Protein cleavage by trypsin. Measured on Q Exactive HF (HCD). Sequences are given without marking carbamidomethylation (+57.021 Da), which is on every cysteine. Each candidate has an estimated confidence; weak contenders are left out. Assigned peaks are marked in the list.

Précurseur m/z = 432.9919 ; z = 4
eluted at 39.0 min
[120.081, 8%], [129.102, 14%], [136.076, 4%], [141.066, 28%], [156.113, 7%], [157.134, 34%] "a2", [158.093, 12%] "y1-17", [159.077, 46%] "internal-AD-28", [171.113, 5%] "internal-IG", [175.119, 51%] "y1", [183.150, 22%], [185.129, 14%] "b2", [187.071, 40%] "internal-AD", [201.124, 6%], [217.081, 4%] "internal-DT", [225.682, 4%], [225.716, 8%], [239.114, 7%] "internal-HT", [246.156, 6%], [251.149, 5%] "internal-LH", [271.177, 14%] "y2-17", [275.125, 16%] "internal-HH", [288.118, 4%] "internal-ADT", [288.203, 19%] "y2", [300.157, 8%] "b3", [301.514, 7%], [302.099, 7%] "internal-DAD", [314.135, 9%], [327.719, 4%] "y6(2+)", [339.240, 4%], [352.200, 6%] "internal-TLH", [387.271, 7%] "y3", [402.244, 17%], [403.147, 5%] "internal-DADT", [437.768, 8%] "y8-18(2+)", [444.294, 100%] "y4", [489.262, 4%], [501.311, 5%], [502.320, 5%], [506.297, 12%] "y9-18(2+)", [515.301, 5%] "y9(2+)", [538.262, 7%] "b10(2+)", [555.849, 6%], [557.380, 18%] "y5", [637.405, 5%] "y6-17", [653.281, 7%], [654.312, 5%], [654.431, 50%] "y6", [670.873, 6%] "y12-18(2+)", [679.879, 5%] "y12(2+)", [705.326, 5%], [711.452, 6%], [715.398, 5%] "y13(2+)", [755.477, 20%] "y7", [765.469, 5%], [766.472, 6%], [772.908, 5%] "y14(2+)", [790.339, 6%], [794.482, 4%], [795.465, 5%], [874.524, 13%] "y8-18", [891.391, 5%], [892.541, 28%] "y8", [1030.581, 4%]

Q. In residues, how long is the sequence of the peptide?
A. 16 residues long.

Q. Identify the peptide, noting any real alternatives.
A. LADADTLHHTPIGVLR
Certainty: confident, 99%

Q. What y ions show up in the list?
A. y1, y2, y3, y4, y5, y6, y7, y8, y9, y12, y13 and y14.